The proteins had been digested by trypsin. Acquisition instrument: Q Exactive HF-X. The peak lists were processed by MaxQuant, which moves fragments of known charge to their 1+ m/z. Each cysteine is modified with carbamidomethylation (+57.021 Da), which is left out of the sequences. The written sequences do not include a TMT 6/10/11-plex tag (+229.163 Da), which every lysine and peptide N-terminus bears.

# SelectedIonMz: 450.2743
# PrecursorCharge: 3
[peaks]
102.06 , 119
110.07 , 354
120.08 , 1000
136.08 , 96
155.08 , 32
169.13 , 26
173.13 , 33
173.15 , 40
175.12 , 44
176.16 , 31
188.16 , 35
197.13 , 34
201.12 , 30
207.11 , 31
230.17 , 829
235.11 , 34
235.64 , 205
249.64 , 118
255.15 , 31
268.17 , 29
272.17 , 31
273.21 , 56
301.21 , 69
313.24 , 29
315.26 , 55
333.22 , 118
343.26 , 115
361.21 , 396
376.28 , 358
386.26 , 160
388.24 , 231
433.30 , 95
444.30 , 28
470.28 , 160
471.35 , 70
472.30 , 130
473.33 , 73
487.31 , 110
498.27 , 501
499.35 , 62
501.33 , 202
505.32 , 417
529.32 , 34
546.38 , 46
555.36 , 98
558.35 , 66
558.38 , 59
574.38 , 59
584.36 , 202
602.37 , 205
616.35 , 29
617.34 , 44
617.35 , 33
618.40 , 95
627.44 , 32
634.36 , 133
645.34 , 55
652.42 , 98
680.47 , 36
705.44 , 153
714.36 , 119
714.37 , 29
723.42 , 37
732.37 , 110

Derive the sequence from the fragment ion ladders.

The 3+ precursor at m/z 450.2743 corresponds to a neutral mass of 1347.801 Da.

y-ion ladder, read starting at the C-terminus, from H2O plus a proton (19.018):
y1 376.28: +357.26 = K(+229.16)
y2 505.32: +129.04 = E
y3 634.36: +129.04 = E
MH+ minus the last y ion: 714.45 = a gap of unknown composition

Beginning at a proton (1.007), read the b ions from the N-terminus:
b1 301.21: +300.20 = A with the terminal +229.16
b2 388.24: +87.03 = S
b3 501.33: +113.09 = L/I
b4 602.37: +101.04 = T

Joining the ladders at b 602.37 and y 634.36: 113.09 = L/I

The matching sequence is ASLTLEEK, which has a calculated mass of 1347.802 Da. The steps do not tell L from I, so the letters chosen there are not shown by the ladders.

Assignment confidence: high
Peak assignments: 102.06 immonium E, 230.17 intact tag, 273.21 a_1, 301.21 b_1, 376.28 y_1, 388.24 b_2, 473.33 a_3, 487.31 y_2-H2O, 501.33 b_3, 505.32 y_2, 574.38 a_4, 584.36 b_4-H2O, 602.37 b_4, 616.35 y_3-H2O, 634.36 y_3